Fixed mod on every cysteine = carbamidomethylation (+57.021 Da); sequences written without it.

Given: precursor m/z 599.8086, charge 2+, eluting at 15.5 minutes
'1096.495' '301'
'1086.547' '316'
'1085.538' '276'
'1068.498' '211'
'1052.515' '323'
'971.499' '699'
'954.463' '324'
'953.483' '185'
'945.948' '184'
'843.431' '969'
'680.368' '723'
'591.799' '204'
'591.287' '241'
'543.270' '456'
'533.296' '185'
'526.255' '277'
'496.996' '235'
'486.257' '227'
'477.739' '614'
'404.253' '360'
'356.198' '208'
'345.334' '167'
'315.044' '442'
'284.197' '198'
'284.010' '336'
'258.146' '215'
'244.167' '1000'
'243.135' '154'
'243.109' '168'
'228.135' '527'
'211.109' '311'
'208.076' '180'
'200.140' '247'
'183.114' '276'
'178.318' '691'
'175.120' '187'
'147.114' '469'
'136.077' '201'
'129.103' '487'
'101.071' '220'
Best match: LNQYFQ[+0.9840]KEK
Conf.: 99%
Alternatives: none found
Mods: deamidation on Q6 | Chemical formula: C55H83N13O17 | Theoretical neutral mass: 1197.6030 Da | Error: -0.3 ppm | Bond coverage: 7 of 8 | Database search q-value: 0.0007 | Protein match: ATP-dependent RNA helicase A (DHX9, Q08211) | Taxon: Homo sapiens | Residues the ladder does not order: K7-E8
Peak labels:
101.07	Imm-Q
129.10	y1-H2O
136.08	Imm-Y
147.11	y1
200.14	a2
211.11	b2-NH3
228.14	b2
243.11	internal NQ
258.15	y2-H2O
356.20	b3
404.25	y3
477.74	y7-NH3^2
533.30	y4
543.27	y8^2
680.37	y5
843.43	y6
953.48	y7-H2O
954.46	y7-NH3
971.50	y7
1052.52	b8
1068.50	y8-NH3
1085.54	y8
1086.55	y8 iso1

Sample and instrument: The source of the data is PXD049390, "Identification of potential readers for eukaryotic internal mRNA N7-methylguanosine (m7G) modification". Organism(s): Homo sapiens. Experimental condition: strain: HepG2; material: cell lysate; extract: biotinylated RNA probe streptavidin pull-down; fraction: gel band 05. The sample was digested using trypsin. The peptides were measured on Orbitrap Fusion Lumos.